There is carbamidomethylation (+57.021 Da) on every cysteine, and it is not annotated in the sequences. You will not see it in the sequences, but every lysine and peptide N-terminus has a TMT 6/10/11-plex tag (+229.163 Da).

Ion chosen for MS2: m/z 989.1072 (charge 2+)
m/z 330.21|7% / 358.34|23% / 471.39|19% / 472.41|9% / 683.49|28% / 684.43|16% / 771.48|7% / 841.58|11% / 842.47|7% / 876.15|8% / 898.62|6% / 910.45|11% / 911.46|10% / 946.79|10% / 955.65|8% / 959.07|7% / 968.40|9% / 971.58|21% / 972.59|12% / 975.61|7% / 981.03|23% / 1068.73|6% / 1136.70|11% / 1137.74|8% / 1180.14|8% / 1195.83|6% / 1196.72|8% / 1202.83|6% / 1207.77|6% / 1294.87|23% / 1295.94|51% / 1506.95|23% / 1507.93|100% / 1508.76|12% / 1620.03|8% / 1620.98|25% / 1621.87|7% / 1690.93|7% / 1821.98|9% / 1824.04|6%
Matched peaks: a1 at 330.21, b1 at 358.34, b2 at 471.39, b4 at 683.49, b4 iso1 at 684.43, y7 at 841.58, y7 iso1 at 842.47, b6 at 910.45, precursor-NH3++ at 981.03, b8 at 1136.70, b8 iso1 at 1137.74, y10 at 1195.83, b9 at 1207.77, y11 at 1294.87, y13 at 1506.95, y14 at 1620.03
Proposed sequence: QLPDVQLLAQQLLLR
How sure: 0.99
Next best: none close
Mods: only the fixed ones; Monoisotopic mass: 1976.1985 Da; Bonds covered: 7 of 14; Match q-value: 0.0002; Taxon: Mus musculus; Precursor neutral mass: 1976.200 Da; Residues whose order the peaks leave open: P3-D4, Q10-R15

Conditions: Organism: Mus musculus. Conditions of this sample: strain: NIH3T3; material: cell lysate; extract: biotinylated 20(S)-hydroxycholesterol probe pulldown; method: TMT6plex labelling, real-time search. The digesting enzyme was trypsin. Ions fragmented via CID. MS2 resolution: low (0.5 m/z tolerance).